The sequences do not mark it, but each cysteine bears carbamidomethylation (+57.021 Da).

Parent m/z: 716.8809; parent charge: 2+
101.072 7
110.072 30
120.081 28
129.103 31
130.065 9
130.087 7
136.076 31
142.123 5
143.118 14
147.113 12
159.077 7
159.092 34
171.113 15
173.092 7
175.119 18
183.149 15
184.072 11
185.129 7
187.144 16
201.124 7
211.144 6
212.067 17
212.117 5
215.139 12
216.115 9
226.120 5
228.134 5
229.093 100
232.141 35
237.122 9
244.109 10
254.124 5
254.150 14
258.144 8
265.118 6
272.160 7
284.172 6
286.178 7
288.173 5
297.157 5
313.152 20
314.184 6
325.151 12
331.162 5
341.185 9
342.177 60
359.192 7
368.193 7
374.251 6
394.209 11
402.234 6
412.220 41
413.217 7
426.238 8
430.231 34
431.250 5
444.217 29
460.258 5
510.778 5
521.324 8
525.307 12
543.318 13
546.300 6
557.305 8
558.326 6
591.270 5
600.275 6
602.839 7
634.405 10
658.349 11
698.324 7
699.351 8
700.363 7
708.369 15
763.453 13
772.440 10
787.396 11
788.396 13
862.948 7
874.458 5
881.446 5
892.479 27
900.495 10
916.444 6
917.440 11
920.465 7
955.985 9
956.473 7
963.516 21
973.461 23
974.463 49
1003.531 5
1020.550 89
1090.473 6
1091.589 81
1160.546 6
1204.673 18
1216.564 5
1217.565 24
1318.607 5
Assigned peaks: 120.081 is imm F | 129.103 is y1-18 | 130.087 is y1-17 | 147.113 is y1 | 212.067 is b2-17 | 229.093 is b2 | 314.184 is a3 | 325.151 is b3-17 | 342.177 is b3 | 374.251 is y3 | 413.217 is b4 | 510.778 is y9(2+) | 521.324 is y4 | 546.300 is y10(2+) | 602.839 is y11(2+) | 634.405 is y5 | 708.369 is p-17(2+) | 763.453 is y6 | 892.479 is y7 | 963.516 is y8 | 1003.531 is y9-17 | 1020.550 is y9 | 1091.589 is y10 | 1204.673 is y11
Plausible peptides:
1) NNLAGAEELFARK (0.99)
PTMs: none | Elemental formula: C62H101N19O20 | Matched intensity: 40% | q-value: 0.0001 | Protein: Clathrin heavy chain 1 (CLTC, Q00610) | Protein positions: 355-367 | Species: Homo sapiens | Residues the ladder does not order: A11-R12

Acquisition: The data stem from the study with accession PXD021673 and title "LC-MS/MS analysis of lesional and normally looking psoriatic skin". The specimen is from Homo sapiens. Sample conditions: material: healthy skin; clinical group: healthy volunteer. The proteins had been digested by trypsin. The peptide ions were fragmented by HCD; the mass spectrometer was Q Exactive.